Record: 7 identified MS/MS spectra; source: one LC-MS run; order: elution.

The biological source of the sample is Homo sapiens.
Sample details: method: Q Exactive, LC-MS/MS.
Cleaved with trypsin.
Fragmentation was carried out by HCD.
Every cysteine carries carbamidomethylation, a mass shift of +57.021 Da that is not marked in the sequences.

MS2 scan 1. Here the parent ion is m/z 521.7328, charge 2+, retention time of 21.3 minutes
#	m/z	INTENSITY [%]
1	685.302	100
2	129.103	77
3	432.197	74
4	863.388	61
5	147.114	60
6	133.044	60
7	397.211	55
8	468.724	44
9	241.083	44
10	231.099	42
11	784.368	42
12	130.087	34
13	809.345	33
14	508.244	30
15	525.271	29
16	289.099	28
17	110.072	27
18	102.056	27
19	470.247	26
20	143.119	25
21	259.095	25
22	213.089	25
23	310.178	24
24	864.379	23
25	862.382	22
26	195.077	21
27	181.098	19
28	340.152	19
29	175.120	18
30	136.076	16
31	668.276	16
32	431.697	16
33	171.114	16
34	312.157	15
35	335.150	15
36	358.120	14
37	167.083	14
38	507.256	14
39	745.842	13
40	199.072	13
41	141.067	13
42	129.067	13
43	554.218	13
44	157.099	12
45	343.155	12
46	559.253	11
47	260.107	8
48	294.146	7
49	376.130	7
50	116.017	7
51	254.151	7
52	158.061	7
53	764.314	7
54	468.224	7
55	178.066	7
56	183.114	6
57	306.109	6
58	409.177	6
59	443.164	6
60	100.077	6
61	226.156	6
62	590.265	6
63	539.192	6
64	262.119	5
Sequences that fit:
1) Q(+0.98)EVCQSYK 99%
Protein's organism: Homo sapiens
Explained peaks:
| m/z | ion |
|---|---|
| 147.114 | y1 |
| 310.178 | y2 |
| 397.211 | y3 |
| 525.271 | y4 |
| 685.302 | y5 |
| 343.155 | y5^2 |
| 784.368 | y6 |
| 259.095 | b2 |
| 129.103 | y1-H2O |
| 130.087 | y1-NH3 |
| 507.256 | y4-H2O |
| 508.244 | y4-NH3 |
| 668.276 | y5-NH3 |
| 241.083 | b2-H2O |
| 340.152 | b3-H2O |
| 102.056 | a1 |
| 231.099 | a2 |
| 260.107 | int(VC) |
| 289.099 | int(CQ) |
| 358.120 | int(CQS-H2O) |
| 376.130 | int(CQS) |
| 539.192 | int(CQSY) |
| 133.044 | Imm-C(cam) |
| 136.076 | Imm-Y |

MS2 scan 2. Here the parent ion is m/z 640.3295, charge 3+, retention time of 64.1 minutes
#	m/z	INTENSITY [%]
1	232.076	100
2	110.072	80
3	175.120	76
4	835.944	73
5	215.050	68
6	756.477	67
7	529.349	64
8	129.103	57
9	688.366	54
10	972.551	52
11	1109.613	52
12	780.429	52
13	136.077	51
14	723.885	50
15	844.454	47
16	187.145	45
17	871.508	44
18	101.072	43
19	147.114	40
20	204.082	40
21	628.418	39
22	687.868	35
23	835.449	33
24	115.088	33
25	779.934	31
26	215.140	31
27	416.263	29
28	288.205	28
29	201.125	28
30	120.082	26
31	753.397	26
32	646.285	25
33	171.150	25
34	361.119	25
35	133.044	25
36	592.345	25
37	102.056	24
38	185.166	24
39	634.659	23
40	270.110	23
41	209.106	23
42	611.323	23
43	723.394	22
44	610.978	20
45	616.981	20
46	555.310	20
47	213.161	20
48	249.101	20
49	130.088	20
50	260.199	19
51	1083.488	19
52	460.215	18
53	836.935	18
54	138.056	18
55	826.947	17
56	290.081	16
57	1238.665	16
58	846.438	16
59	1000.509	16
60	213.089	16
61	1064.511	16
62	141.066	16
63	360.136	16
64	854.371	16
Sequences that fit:
1) ACQLAHQ(+0.98)HTDQVIQLR 85%
2) ACQ(+0.98)LAHQHTDQVIQLR 10%
The fragments leave the site open.
Explained peaks under the best match:
| m/z | ion |
|---|---|
| 175.120 | y1 |
| 288.205 | y2 |
| 416.263 | y3 |
| 529.349 | y4 |
| 628.418 | y5 |
| 756.477 | y6 |
| 871.508 | y7 |
| 972.551 | y8 |
| 1109.613 | y9 |
| 555.310 | y9^2 |
| 1238.665 | y10 |
| 688.366 | y11^2 |
| 723.885 | y12^2 |
| 780.429 | y13^2 |
| 844.454 | y14^2 |
| 232.076 | b2 |
| 360.136 | b3 |
| 646.285 | b11^2 |
| 611.323 | y10-NH3^2 |
| 835.449 | y14-H2O^2 |
| 835.944 | y14-NH3^2 |
| 204.082 | a2 |
| 634.659 | p-NH3^3 |
| 185.166 | int(VI-CO) |
| 209.106 | int(AH) |
| 213.161 | int(VI) |
| 101.072 | Imm-Q |
| 110.072 | Imm-H |
| 133.044 | Imm-C(cam) |

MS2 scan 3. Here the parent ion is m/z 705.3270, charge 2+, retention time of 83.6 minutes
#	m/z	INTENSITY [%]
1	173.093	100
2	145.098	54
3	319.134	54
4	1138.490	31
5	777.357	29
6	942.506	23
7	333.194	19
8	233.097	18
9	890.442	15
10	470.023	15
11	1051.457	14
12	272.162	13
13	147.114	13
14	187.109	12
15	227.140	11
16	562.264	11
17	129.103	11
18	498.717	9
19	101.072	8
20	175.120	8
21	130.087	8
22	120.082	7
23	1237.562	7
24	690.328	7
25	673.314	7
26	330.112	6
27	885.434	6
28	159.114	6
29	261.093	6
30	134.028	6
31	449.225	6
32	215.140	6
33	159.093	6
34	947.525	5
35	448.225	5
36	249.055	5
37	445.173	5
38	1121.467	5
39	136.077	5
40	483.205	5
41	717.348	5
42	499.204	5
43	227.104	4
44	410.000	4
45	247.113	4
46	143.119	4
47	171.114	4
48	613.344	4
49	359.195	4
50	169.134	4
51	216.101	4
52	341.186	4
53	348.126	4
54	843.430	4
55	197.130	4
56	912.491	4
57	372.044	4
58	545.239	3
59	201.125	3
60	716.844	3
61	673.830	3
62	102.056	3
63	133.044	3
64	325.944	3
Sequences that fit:
1) TAVSCLSQ(+0.98)NDWK 95%
Protein's organism: Homo sapiens
Explained peaks:
| m/z | ion |
|---|---|
| 147.114 | y1 |
| 333.194 | y2 |
| 448.225 | y3 |
| 562.264 | y4 |
| 1051.457 | y8 |
| 1138.490 | y9 |
| 1237.562 | y10 |
| 173.093 | b2 |
| 272.162 | b3 |
| 359.195 | b4 |
| 129.103 | y1-H2O |
| 130.087 | y1-NH3 |
| 545.239 | y4-NH3 |
| 1121.467 | y9-NH3 |
| 341.186 | b4-H2O |
| 145.098 | a2 |
| 143.119 | int(AV-CO) |
| 159.114 | int(VS-CO) |
| 171.114 | int(AV) |
| 187.109 | int(VS) |
| 201.125 | int(LS) |
| 133.044 | Imm-C(cam) |
| 159.093 | Imm-W |

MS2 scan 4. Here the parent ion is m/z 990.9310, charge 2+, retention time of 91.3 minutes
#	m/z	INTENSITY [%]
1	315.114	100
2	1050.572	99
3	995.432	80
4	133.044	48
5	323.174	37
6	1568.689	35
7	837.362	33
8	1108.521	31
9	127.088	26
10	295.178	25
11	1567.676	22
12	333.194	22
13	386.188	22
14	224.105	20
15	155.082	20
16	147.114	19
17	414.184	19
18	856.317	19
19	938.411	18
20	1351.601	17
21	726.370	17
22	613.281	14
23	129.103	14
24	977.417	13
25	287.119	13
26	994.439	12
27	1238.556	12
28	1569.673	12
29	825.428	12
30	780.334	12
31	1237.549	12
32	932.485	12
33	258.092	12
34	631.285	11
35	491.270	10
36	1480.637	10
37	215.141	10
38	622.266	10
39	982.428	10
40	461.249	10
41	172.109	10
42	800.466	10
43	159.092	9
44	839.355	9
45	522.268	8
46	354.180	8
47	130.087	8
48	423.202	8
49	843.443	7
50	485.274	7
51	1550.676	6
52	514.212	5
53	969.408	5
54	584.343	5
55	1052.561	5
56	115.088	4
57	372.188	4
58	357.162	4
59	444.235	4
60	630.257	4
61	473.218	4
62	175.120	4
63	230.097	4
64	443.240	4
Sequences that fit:
1) GPCVSENEIGTGGTCQ(+0.98)WK 99%
Protein's organism: Homo sapiens
Explained peaks:
| m/z | ion |
|---|---|
| 147.114 | y1 |
| 333.194 | y2 |
| 622.266 | y4 |
| 780.334 | y6 |
| 837.362 | y7 |
| 938.411 | y8 |
| 995.432 | y9 |
| 1108.521 | y10 |
| 1237.549 | y11 |
| 1351.601 | y12 |
| 1480.637 | y13 |
| 1567.676 | y14 |
| 155.082 | b2 |
| 315.114 | b3 |
| 414.184 | b4 |
| 630.257 | b6 |
| 129.103 | y1-H2O |
| 130.087 | y1-NH3 |
| 977.417 | y9-H2O |
| 856.317 | b8-NH3 |
| 969.408 | b9-NH3 |
| 127.088 | a2 |
| 287.119 | a3 |
| 386.188 | a4 |
| 982.428 | p-NH3^2 |
| 230.097 | int(PC-CO) |
| 258.092 | int(PC) |
| 357.162 | int(PCV) |
| 133.044 | Imm-C(cam) |
| 159.092 | Imm-W |
| 1238.556 | y11+i |
| 1568.689 | y14+i |

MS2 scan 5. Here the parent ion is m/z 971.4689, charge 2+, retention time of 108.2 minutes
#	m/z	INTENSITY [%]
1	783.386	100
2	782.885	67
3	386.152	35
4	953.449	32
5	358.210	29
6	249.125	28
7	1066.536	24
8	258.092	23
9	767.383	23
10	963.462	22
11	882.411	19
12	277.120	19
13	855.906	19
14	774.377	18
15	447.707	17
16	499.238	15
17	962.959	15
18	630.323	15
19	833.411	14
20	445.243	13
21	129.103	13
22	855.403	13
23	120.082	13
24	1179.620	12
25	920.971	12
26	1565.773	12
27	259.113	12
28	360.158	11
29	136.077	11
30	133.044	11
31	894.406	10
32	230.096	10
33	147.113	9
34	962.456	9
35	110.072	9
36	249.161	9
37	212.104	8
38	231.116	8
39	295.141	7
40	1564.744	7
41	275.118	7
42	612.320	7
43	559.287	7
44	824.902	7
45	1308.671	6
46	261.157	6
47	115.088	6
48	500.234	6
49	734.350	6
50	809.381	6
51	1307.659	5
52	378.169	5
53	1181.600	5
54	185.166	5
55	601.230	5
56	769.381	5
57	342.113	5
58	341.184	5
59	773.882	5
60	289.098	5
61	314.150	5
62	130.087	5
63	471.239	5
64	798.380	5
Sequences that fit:
1) Q(+0.98)FTPCQLLADHANSPNK 99%
Protein's organism: Homo sapiens
Explained peaks:
| m/z | ion |
|---|---|
| 147.113 | y1 |
| 261.157 | y2 |
| 358.210 | y3 |
| 445.243 | y4 |
| 559.287 | y5 |
| 630.323 | y6 |
| 767.383 | y7 |
| 882.411 | y8 |
| 953.449 | y9 |
| 1066.536 | y10 |
| 1179.620 | y11 |
| 782.885 | y14^2 |
| 833.411 | y15^2 |
| 277.120 | b2 |
| 378.169 | b3 |
| 129.103 | y1-H2O |
| 130.087 | y1-NH3 |
| 341.184 | y3-NH3 |
| 773.882 | y14-H2O^2 |
| 774.377 | y14-NH3^2 |
| 824.902 | y15-NH3^2 |
| 360.158 | b3-H2O |
| 249.125 | a2 |
| 962.456 | p-H2O^2 |
| 962.959 | p-NH3^2 |
| 212.104 | int(PN) |
| 230.096 | int(PC-CO) |
| 258.092 | int(PC) |
| 289.098 | int(CQ) |
| 386.152 | int(PCQ) |
| 499.238 | int(PCQL) |
| 612.320 | int(PCQLL) |
| 110.072 | Imm-H |
| 120.082 | Imm-F |
| 133.044 | Imm-C(cam) |
| 783.386 | y14^2+i |
| 963.462 | p-NH3^2+i |

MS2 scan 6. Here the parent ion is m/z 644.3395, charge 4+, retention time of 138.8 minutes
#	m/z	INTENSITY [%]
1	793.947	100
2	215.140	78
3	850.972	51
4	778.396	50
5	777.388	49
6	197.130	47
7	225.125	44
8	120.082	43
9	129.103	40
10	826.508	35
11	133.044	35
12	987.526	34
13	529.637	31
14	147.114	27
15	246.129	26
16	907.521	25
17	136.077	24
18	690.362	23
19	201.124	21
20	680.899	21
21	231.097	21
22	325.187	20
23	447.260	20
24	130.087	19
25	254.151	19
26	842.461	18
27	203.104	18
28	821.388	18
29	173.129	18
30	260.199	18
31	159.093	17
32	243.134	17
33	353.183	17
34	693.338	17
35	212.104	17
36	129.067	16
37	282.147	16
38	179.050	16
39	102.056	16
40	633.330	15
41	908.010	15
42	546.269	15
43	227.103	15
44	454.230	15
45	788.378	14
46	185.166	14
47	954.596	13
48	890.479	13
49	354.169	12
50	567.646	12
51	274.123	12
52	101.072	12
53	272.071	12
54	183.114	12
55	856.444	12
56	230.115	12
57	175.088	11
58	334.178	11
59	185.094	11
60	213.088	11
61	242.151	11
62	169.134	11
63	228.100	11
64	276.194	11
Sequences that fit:
1) ELGATECINPQ(+0.98)DYKKPIQEVLK 85%
2) anything else 15%
Explained peaks:
| m/z | ion |
|---|---|
| 147.114 | y1 |
| 260.199 | y2 |
| 826.508 | y7 |
| 954.596 | y8 |
| 680.899 | y11^2 |
| 793.947 | y13^2 |
| 529.637 | y13^3 |
| 850.972 | y14^2 |
| 567.646 | y14^3 |
| 907.521 | y15^2 |
| 987.526 | y16^2 |
| 243.134 | b2 |
| 129.103 | y1-H2O |
| 130.087 | y1-NH3 |
| 842.461 | y14-NH3^2 |
| 225.125 | b2-H2O |
| 282.147 | b3-H2O |
| 353.183 | b4-H2O |
| 454.230 | b5-H2O |
| 102.056 | a1 |
| 215.140 | a2 |
| 129.067 | int(GA) |
| 203.104 | int(TE-CO) |
| 212.104 | int(NP) |
| 213.088 | int(TE-H2O) |
| 227.103 | int(PQ(+0.98)) |
| 230.115 | int(GAT) |
| 231.097 | int(TE) |
| 242.151 | int(IQ) |
| 246.129 | int(CI-CO) |
| 274.123 | int(CI) |
| 325.187 | int(INP) |
| 101.072 | Imm-Q |
| 133.044 | Imm-C(cam) |
| 136.077 | Imm-Y |

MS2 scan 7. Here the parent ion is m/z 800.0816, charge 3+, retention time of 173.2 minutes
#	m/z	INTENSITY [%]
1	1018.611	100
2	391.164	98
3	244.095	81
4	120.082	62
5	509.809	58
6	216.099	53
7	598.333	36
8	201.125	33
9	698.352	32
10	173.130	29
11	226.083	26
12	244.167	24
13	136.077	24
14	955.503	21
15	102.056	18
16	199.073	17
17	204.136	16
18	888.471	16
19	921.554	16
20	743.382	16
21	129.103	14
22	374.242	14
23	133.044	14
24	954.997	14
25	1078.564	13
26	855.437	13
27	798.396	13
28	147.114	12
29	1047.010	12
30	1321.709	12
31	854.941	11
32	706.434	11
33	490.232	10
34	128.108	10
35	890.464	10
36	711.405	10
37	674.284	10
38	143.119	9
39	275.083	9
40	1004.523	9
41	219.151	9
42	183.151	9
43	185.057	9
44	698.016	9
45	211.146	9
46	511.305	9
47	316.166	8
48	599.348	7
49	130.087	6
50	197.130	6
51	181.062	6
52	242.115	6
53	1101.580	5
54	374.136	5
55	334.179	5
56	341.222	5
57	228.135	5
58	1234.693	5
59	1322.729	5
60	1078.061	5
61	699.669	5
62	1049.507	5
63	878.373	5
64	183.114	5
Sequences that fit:
1) NEFVSLINCSSQ(+0.98)PPLISHGIGK 95%
2) NEFVSLIN(+0.98)CSSQPPLISHGIGK 5%
The fragments leave the site open.
Protein's organism: Homo sapiens
Explained peaks under the best match:
| m/z | ion |
|---|---|
| 147.114 | y1 |
| 204.136 | y2 |
| 374.242 | y4 |
| 511.305 | y5 |
| 598.333 | y6 |
| 921.554 | y9 |
| 1018.611 | y10 |
| 509.809 | y10^2 |
| 1234.693 | y12 |
| 1321.709 | y13 |
| 798.396 | y15^2 |
| 854.941 | y16^2 |
| 954.997 | y18^2 |
| 1004.523 | y19^2 |
| 1078.061 | y20^2 |
| 244.095 | b2 |
| 391.164 | b3 |
| 490.232 | b4 |
| 129.103 | y1-H2O |
| 130.087 | y1-NH3 |
| 226.083 | b2-H2O |
| 374.136 | b3-NH3 |
| 216.099 | a2 |
| 173.130 | int(SL-CO) |
| 183.114 | int(SL-H2O) |
| 183.151 | int(PL-CO) |
| 201.125 | int(SL) |
| 211.146 | int(PL) |
| 228.135 | int(IN) |
| 275.083 | int(NC) |
| 316.166 | int(FVS-H2O) |
| 334.179 | int(FVS) |
| 341.222 | int(LIN) |
| 102.056 | Imm-E |
| 120.082 | Imm-F |
| 133.044 | Imm-C(cam) |
| 855.437 | y16^2+i |
| 955.503 | y18^2+i |
| 1078.564 | y20^2+i |